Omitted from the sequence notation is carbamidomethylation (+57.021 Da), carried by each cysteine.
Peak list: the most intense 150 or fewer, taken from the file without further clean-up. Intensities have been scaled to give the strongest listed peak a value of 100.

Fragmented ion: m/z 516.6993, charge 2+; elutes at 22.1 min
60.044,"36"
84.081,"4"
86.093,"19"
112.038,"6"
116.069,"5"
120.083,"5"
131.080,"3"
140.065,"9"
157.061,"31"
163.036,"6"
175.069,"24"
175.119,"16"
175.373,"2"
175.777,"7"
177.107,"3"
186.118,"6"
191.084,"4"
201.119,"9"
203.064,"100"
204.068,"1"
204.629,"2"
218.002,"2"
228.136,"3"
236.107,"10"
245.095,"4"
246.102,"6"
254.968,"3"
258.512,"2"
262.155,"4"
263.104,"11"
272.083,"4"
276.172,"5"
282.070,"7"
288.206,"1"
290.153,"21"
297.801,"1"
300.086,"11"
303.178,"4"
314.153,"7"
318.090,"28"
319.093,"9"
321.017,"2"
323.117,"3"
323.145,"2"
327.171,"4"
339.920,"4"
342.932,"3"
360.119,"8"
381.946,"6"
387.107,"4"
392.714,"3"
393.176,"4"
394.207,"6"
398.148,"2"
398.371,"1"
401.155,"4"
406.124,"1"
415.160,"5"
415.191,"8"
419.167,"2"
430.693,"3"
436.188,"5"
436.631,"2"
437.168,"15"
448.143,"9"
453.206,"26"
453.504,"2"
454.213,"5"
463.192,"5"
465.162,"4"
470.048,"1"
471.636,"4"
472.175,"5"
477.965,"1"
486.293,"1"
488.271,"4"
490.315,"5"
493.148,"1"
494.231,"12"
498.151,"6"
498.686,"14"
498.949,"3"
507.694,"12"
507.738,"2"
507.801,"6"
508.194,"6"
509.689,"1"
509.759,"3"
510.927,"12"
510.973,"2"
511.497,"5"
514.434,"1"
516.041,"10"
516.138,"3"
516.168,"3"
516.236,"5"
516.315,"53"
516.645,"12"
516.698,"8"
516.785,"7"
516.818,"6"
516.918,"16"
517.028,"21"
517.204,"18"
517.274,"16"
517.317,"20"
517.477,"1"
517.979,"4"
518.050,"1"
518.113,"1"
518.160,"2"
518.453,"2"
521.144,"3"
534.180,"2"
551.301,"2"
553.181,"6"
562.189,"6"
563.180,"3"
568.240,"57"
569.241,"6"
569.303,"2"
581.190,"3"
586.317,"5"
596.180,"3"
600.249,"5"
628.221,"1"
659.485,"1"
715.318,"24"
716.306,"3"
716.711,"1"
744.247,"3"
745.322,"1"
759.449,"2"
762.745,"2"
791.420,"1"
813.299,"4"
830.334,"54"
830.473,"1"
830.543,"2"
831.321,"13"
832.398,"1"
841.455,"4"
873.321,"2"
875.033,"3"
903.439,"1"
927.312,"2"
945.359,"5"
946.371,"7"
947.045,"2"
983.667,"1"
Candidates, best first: {"SDDFDYDR": "secure"}
Mods: none; Elemental formula: C43H57N11O19; Share of listed intensity explained: 42%; Bonds covered: 6 of 7; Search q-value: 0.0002; Neutral mass: 1031.384 Da; Stretches of unproven order: Y6-D7
Peak annotations:
| m/z | ion |
|---|---|
| 175.12 | y1+ |
| 453.21 | y3+ |
| 568.24 | y4+ |
| 715.32 | y5+ |
| 830.33 | y6+ |
| 945.36 | y7+ |
| 203.06 | b2+ |
| 318.09 | b3+ |
| 465.16 | b4+ |
| 436.19 | y3-NH3+ |
| 813.30 | y6-NH3+ |
| 300.09 | b3-H2O+ |
| 562.19 | b5-H2O+ |
| 60.04 | a1+ |
| 175.07 | a2+ |
| 437.17 | a4+ |
| 507.69 | parent-H2O++ |
| 516.70 | parent++ |
| 263.10 | int DF |
| 120.08 | immonium F |
| 204.07 | b2+ iso1 |
| 319.09 | b3+ iso1 |
| 454.21 | y3+ iso1 |
| 508.19 | parent-H2O++ iso1 |
| 569.24 | y4+ iso1 |

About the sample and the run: The sample was prepared from Morus alba. Conditions of this sample: material: suspension culture cells; extract: total protein, phenol extraction, tryptic digest; time: 24 h. The protease here was trypsin. Peptides were fragmented with CID and the spectra were recorded on 6550 iFunnel Q-TOF LC/MS.